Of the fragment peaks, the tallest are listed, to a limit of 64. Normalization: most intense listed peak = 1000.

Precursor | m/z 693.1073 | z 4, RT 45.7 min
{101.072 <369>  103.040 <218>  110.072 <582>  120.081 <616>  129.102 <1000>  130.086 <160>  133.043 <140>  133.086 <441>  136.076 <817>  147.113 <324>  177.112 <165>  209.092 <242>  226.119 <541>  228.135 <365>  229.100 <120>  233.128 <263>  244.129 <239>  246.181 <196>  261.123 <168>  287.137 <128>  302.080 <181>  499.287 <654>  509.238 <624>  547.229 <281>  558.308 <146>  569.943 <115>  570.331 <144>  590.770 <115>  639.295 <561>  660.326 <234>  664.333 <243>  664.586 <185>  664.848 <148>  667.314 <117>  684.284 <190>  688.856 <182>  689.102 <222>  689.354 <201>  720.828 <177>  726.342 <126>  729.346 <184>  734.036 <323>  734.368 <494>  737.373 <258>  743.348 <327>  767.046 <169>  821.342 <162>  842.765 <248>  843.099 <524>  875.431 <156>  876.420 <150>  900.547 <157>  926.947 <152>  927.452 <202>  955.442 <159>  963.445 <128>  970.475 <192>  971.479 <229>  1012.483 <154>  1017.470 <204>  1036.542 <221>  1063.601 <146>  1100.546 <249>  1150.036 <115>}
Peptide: DKGGLVPLHNAC[+57.0215]SYGHYEVAELLVK - good
Mods: carbamidomethylation on C12; Molecular formula: C124H193N33O37S; Error: +1.6 ppm; Bond coverage: 7 of 24; Taxon: Homo sapiens
Peak labels:
110.072 imm H
129.102 y1-H2O
130.086 y1-NH3
133.043 imm C(cam)
136.076 imm Y
147.113 y1
226.119 b2-H2O
228.135 int(GGL)
244.129 b2
246.181 y2
688.856 p-NH3^4
689.102 p-NH3^4 13C
689.354 p-NH3^4 13C2
734.036 y19^3
734.368 y19^3 13C
842.765 y23^3
843.099 y23^3 13C
900.547 y8
926.947 y16^2
927.452 y16^2 13C
1063.601 y9
1100.546 y19^2

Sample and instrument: Sample source (organism): Homo sapiens. Experimental condition: strain: HEK293T; medium: DMEM with 10% fetal calf serum and 2 mM glutamine; method: Q Exactive, HCD, label-free. The peptides come from proteins digested with trypsin. Ions fragmented via HCD.